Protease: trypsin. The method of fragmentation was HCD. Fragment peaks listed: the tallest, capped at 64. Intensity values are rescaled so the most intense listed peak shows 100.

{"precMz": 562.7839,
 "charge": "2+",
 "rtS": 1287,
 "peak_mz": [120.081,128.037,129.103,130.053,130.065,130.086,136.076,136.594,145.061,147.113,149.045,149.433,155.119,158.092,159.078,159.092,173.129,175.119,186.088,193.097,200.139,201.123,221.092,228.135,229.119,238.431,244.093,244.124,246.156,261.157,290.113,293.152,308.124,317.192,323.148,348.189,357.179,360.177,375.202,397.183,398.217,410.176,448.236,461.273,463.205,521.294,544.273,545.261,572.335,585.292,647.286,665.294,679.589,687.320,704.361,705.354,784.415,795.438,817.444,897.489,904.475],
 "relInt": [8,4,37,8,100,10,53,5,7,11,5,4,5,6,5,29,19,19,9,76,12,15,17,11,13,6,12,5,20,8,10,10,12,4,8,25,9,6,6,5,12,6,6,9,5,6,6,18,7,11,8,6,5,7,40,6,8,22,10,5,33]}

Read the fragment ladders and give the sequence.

Converting the precursor at m/z 562.7839 (2+) to neutral mass gives 1123.553 Da.

From the C-terminus, the y series, with water plus one proton (19.018) as its origin:
y1 147.113: +128.095 = K
y2 261.157: +114.044 = N
y3 348.189: +87.032 = S
y4 461.273: +113.084 = L/I
y6 704.361: +243.088 = a gap that fits D + Q, or E + N, or G + W (order open)
y7 817.444: +113.083 = L/I
y8 904.475: +87.031 = S
How far from the last y ion to MH+? 220.09 = a gap that fits G + Y (order open)

For the b series, read from the N-terminus and start from a proton (1.007):
b2 221.092: +220.085 = a gap that fits G + Y (order open)
b3 308.124: +87.032 = S

Result: [gap 220.085]SL[gap 243.088]LSNK, incomplete where a mass is shown. L = Leu or Ile.

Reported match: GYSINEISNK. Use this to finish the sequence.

- GY: calculated 220.085, observed 220.085
- NE: calculated 243.086, observed 243.088
The peptide's calculated mass is 1123.551 Da.

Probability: 0.99
Assigned peaks: 129.103 -> y1-H2O | 130.086 -> y1-NH3 | 136.076 -> Imm-Y | 147.113 -> y1 | 193.097 -> a2 | 221.092 -> b2 | 261.157 -> y2 | 290.113 -> b3-H2O | 308.124 -> b3 | 348.189 -> y3 | 357.179 -> internal-INE | 461.273 -> y4 | 704.361 -> y6 | 817.444 -> y7 | 904.475 -> y8